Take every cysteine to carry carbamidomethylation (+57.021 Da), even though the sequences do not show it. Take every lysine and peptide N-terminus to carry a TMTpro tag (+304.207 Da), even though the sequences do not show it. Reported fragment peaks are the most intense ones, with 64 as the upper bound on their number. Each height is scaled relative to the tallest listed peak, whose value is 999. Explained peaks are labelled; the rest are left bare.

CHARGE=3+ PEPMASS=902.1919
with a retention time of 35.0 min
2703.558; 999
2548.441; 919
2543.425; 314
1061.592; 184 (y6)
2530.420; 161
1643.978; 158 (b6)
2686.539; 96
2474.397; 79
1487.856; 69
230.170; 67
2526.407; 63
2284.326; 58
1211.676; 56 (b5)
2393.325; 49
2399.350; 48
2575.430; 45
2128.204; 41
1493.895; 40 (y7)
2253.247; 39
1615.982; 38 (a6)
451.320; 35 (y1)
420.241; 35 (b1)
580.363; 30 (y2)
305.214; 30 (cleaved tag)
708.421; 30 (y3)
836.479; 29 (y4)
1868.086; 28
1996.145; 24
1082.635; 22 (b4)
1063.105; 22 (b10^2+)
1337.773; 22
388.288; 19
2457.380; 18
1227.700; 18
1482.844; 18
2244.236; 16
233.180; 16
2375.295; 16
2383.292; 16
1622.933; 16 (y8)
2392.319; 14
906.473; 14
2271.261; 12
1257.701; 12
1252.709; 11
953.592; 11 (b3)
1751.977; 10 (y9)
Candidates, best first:
#1 DTKEEKPQQQEK - almost certain, 99%
Elemental formula: C93[13C]28H202N22[15N]8O37
Calculated mass: 2703.5549 Da
Mass error: -0.4 ppm
Backbone bonds with an ion: 9 of 11
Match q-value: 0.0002
Protein: Neurofilament medium polypeptide (Nefm, P12839)
Protein positions: 691-702
Species: Rattus norvegicus

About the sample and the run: The sample originates from Rattus norvegicus. Recorded for this sample: material: hippocampus; time: young adult (8 weeks old at start); tmt mix: ethanol gavage and water gavage rats; fraction: 1. Digestion: trypsin. Measurements were performed with Q Exactive HF as the instrument.